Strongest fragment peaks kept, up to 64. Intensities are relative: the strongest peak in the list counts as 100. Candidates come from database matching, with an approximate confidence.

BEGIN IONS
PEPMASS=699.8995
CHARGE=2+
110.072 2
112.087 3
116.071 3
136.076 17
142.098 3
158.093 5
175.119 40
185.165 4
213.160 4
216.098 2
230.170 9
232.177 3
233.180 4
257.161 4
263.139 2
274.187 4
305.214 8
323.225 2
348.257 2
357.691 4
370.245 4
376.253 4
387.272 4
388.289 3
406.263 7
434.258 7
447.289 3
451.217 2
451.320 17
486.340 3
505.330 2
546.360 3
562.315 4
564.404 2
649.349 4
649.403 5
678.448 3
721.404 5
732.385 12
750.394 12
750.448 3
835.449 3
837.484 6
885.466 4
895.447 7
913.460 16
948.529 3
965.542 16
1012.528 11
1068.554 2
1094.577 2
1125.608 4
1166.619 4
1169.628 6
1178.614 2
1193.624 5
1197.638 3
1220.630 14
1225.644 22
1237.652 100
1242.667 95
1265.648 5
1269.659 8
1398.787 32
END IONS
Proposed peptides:
1. [+304.2071]-EQSTYVLVR, probability 0.99
Mods: a TMTpro tag on the N-terminus
Formula: C56[13C]7H104N14[15N]2O19
Theoretical neutral mass: 1397.7839 Da
Explained intensity: 41%
Cleavages seen: 8 of 8
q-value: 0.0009
Peak annotations: 175.119 = y1 | 274.187 = y2 | 387.272 = y3 | 486.340 = y4 | 649.403 = y5 | 750.448 = y6 | 837.484 = y7 | 965.542 = y8 | 434.258 = b1 | 562.315 = b2 | 649.349 = b3 | 750.394 = b4 | 913.460 = b5 | 1012.528 = b6 | 1125.608 = b7 | 158.093 = y1-NH3 | 257.161 = y2-NH3 | 370.245 = y3-NH3 | 732.385 = b4-H2O | 895.447 = b5-H2O | 406.263 = a1 | 885.466 = a5 | 1398.787 = prec | 451.217 = STYV internal | 112.087 = immonium R-NH3 | 136.076 = immonium Y | 305.214 = intact tag

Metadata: Organism: Homo sapiens. Proteins were proteolysed with trypsin. Instrument | Q Exactive HF-X. Fragment peaks have been charge-reduced to 1+ wherever their charge could be determined.